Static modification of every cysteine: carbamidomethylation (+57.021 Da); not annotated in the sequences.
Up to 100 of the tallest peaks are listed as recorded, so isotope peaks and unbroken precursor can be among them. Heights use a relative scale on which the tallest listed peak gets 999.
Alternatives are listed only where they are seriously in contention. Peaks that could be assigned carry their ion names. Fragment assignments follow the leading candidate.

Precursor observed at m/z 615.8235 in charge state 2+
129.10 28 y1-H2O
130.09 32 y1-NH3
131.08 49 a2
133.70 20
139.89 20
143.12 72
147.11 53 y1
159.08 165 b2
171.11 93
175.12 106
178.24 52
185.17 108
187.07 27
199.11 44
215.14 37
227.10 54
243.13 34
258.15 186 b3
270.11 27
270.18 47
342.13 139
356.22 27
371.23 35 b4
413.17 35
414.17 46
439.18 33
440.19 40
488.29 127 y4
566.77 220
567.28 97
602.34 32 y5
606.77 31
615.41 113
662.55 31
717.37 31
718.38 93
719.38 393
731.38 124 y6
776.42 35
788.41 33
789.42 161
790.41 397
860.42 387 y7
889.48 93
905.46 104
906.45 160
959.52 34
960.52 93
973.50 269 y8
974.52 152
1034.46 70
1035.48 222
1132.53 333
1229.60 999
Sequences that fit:
* SAVIEENPLMK 0.99
PTMs: none
Chemical formula: C53H91N13O18S
Share of listed intensity explained: 23%
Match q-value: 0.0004
Protein match: Uncharacterized protein LOC113500869 isoform X1 (LOC113500869, A0A7E5WAA9)
Observed mass: 1229.632 Da
Order taken from the database: S1-A2, P8-M10

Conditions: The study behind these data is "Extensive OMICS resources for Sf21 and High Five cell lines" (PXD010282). Species in the dataset: Spodoptera frugiperda and Trichoplusia ni. Recorded for this sample: strain: High Five; material: cells; extract: tryptic peptides, high pH reversed-phase prefractionated; method: MaxQuant Andromeda peak list, HCD FTMS. The proteins had been digested by trypsin. The peak lists were processed by MaxQuant, which moves fragments of known charge to their 1+ m/z.